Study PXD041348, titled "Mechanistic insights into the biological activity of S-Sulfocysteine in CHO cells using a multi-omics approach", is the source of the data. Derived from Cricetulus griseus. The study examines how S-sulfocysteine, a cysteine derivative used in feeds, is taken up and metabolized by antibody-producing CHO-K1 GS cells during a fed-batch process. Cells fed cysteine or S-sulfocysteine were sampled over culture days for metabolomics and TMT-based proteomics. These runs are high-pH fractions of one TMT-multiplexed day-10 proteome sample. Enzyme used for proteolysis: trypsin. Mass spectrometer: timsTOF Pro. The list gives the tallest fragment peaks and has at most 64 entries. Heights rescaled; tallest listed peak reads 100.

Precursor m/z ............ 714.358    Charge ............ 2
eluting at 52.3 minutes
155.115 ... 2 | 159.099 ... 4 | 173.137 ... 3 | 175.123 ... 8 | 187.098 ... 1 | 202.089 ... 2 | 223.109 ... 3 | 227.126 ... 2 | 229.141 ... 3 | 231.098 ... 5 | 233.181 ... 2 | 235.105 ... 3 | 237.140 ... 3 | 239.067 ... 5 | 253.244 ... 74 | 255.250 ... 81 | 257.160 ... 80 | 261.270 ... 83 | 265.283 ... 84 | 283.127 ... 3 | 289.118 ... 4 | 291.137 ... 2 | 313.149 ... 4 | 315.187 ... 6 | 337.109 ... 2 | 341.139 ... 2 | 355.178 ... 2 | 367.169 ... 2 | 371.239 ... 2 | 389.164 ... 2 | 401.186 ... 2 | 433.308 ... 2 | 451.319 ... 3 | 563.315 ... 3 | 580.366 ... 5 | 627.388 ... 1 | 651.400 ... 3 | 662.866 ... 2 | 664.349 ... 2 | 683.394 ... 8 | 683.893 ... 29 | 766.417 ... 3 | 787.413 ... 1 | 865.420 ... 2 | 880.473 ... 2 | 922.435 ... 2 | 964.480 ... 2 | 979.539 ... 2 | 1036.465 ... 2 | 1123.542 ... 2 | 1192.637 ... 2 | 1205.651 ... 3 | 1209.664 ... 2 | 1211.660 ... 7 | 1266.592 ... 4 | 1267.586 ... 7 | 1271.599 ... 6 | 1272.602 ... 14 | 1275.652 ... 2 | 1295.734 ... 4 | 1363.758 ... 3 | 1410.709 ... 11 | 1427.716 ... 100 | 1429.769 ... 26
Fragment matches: [(664.349, "y6"), (922.435, "y8 +EE"), (1036.465, "y9 +N"), (865.420, "b5"), (964.480, "b6 +V"), (1427.716, "prec")]
Proposed peptide: (+304.21)-SNEETVMSAR
Reliability: 0.90
Explained intensity: 15%
Backbone bonds with an ion: 5 of 9
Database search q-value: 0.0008
Measured neutral mass: 1426.701 Da